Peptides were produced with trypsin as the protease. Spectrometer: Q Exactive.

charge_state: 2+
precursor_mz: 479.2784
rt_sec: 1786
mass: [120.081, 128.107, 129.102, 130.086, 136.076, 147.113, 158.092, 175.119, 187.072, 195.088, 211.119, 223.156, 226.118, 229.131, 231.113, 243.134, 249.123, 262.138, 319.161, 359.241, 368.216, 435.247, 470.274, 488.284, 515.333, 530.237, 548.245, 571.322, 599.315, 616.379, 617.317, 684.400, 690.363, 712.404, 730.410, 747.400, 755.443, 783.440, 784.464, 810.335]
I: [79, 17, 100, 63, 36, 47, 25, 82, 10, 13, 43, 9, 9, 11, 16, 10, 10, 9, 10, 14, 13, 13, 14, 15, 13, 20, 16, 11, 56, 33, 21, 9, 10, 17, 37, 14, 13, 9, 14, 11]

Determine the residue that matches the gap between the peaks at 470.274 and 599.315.
They sit 129.041 apart, and that matches glutamate (E) (residue mass 129.043).

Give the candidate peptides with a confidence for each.
ARLEEIAR
Assignment confidence: 99%

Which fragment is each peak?
158.092,y1-NH3
175.119,y1
211.119,b2-NH3
229.131,y2-NH3
359.241,y3
435.247,y7-NH3²⁺
470.274,b4
488.284,y4
571.322,a5
599.315,b5
684.400,a6
712.404,b6
730.410,y6
755.443,a7
783.440,b7

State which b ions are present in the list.
b4, b5, b6 and b7.

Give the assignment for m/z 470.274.
m/z 470.274 is due to b4, that is, the first 4 residues (ARLE), charge 1+.